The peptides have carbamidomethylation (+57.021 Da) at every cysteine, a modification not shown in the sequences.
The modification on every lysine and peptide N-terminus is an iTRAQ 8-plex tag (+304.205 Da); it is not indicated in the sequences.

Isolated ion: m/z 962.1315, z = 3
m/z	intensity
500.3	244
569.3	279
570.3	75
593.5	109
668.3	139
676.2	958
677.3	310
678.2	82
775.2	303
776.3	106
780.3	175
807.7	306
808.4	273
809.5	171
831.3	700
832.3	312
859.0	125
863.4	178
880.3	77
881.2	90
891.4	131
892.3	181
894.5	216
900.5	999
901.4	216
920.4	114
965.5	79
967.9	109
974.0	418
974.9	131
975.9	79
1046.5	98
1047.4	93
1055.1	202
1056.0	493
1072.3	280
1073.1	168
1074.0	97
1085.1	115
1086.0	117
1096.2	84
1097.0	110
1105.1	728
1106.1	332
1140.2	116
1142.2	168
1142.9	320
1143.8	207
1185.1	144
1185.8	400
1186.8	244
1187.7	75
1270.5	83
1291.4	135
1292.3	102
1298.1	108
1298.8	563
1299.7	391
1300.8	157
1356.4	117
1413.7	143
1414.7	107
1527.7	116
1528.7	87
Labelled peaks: y5 at 676.2; y6 +V at 775.2; y10 at 1270.5; b4 at 780.3; b8 at 1298.8; b9 +D at 1413.7; b10 +N at 1527.7; b11 2+ +S at 807.7; b13 2+ +QG at 900.5; b14 2+ +F at 974.0; b15 2+ +Y at 1056.0; b16 2+ +V at 1105.1; b17 2+ +C at 1185.1; b19 2+ +P[Oxidation]V at 1291.4; y7-H2O at 920.4; b13-H2O 2+ at 891.4; b15-H2O 2+ at 1046.5; b16-H2O 2+ at 1096.2; y5 isotope at 677.3; y6 isotope at 776.3; b8 isotope at 1299.7; b9 isotope at 1414.7; b10 isotope at 1528.7
Peptide call: SQM[Oxidation]IYEIIDNSQGFYVCP[Oxidation]VER - 0.70 or something else - 0.30
Precursor neutral mass: 2883.373 Da

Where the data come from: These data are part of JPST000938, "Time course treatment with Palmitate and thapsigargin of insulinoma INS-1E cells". Sampled organism(s): Rattus rattus. The sample: material: INS-1E insulinoma cells; strain: INS-1E. Enzymatic digestion was performed using trypsin. Precursors were fragmented using CID; instrument: LTQ Orbitrap Velos. Expect fragment mass errors of up to 0.5 m/z.